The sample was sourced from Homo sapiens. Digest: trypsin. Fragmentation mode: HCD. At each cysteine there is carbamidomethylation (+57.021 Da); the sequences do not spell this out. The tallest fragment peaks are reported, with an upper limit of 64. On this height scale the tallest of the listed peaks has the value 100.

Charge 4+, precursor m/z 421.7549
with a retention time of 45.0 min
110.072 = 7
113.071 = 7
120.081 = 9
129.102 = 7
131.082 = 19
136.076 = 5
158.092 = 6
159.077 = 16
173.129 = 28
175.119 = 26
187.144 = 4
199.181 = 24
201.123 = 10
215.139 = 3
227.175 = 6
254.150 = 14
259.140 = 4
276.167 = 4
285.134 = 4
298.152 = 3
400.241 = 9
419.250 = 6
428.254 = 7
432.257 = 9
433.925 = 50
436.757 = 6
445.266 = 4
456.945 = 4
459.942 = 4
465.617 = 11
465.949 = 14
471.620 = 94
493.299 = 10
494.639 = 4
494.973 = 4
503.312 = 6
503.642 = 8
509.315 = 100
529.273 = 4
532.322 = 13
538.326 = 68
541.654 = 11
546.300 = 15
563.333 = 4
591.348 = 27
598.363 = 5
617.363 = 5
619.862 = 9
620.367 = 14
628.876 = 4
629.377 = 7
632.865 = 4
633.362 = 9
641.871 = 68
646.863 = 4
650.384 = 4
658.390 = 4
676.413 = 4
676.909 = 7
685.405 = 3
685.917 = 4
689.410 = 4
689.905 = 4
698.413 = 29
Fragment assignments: y1 +R (175.119) | y2 +T (276.167) | y4 +GV (432.257) | y5 +N (546.300) | y8++ +GLR (436.757) | y9++ +L (493.299) | y11+++ +GR (400.241) | y12++ +T (650.384) | y12+++ (433.925) | y13+++ +L (471.620) | y14+++ +L (509.315) | y15+++ +S (538.326) | b2 +AS (159.077) | y1-NH3 (158.092) | y2-NH3 (259.140) | y5-NH3 (529.273) | y11-NH3++ (591.348) | y12-NH3++ (641.871) | y13-NH3++ (698.413) | b3-H2O (254.150) | a2 (131.082) | SL-CO internal (173.129) | LT-CO internal (187.144) | LL-CO internal (199.181) | SL internal (201.123) | LT internal (215.139) | LL internal (227.175)
Suggested sequence: ASLLTGRLGLRNGVTR
Estimated confidence: near certain, 99%
Modifications: none
Calculated monoisotopic mass: 1682.9904 Da
Mass error: +0.1 ppm
Taxon: Homo sapiens